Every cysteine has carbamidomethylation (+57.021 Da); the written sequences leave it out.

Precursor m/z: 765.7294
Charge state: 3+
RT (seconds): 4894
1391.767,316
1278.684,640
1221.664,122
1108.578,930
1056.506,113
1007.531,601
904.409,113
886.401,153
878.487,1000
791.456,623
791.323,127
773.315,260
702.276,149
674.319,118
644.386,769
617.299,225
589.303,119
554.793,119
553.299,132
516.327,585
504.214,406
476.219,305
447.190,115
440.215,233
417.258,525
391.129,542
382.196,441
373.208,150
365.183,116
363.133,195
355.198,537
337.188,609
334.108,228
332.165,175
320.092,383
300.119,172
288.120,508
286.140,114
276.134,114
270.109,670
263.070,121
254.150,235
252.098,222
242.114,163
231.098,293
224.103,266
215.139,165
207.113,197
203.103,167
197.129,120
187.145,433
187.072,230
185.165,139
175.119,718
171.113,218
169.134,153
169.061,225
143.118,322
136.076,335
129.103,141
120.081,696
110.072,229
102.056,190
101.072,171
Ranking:
* EGTIGDM[Oxidation]AILGITESFQVK[GG]R | confident, 99%
Chemical formula: C98H163N27O34S | Bonds covered: 14 of 19 | Source protein: T-complex protein 1 subunit beta (CCT2, P78371) | Organism: Homo sapiens | Precursor neutral mass: 2294.166 Da
Matched peaks: immonium Q (101.072), a1 (102.056), immonium F (120.081), IG-CO internal (143.118), b2-H2O (169.061), IG internal (171.113), y1 (175.119), b2 (187.072), TI-CO internal (187.145), TI-H2O internal (197.129), TE-CO internal (203.103), TI internal (215.139), TE internal (231.098), DM[Oxidation] internal (263.070), b3-H2O (270.109), FQ internal (276.134), IGD internal (286.140), b3 (288.120), GDM[Oxidation] internal (320.092), M[Oxidation]AI internal (332.165), DM[Oxidation]A internal (334.108), GDM[Oxidation]A internal (391.129), y2 (417.258), b5-H2O (440.215), DM[Oxidation]AI internal (447.190), y3 (516.327), y8++ (554.793), y4 (644.386), b7-H2O (702.276), b8-H2O (773.315), b8 (791.323), y5 (791.456), y6 (878.487), b9-H2O (886.401), b9 (904.409), y7 (1007.531), b11-H2O (1056.506), y8 (1108.578), y9 (1221.664), y10 (1278.684), y11 (1391.767)

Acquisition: The sample was taken from Homo sapiens. Recorded for this sample: strain: U2OS; material: cells; treatment: MG132 (proteasome inhibitor); dose: 10 µM; time: 4 h; medium: DMEM with 10% fetal bovine serum; extract: diGly (K-ε-GG) antibody enrichment; fraction: pool P1. Proteins were proteolysed with trypsin. The spectra come from Q Exactive, and fragmentation was by HCD.